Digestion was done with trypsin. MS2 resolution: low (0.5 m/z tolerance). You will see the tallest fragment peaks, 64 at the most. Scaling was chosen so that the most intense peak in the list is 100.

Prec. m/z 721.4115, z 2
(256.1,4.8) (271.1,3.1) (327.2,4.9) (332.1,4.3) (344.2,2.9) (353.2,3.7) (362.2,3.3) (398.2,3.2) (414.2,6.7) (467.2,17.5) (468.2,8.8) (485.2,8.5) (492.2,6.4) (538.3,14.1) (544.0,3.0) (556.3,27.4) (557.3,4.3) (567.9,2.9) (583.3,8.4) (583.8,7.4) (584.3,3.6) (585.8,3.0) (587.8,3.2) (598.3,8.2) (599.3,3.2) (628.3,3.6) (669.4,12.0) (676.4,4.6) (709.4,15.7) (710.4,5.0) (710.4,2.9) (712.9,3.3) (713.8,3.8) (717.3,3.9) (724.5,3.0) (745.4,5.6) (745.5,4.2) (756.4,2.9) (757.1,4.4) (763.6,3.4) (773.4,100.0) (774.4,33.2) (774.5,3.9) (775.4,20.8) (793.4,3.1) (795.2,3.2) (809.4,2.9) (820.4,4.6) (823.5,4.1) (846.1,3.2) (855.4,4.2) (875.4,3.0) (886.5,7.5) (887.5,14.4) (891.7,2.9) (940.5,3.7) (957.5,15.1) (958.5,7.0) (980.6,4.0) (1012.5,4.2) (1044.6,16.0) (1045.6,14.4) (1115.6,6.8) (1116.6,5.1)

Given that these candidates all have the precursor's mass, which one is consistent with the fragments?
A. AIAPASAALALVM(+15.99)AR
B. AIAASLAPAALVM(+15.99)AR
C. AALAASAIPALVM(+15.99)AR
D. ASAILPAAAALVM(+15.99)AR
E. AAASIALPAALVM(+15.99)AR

The answer is AALAASAIPALVM(+15.99)AR, option C.

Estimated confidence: 0.99
Peaks accounted for: 256.1: b3, 327.2: b4, 398.2: b5, 467.2: b6-H2O, 485.2: b6, 492.2: y4, 538.3: b7-H2O, 556.3: b7, 557.3: b7+i, 669.4: b8, 676.4: y6, 756.4: y7-NH3, 773.4: y7, 774.4: y7+i, 809.4: a10, 886.5: y8, 940.5: y9-NH3, 957.5: y9, 958.5: y9+i, 1044.6: y10, 1115.6: y11, 1116.6: y11+i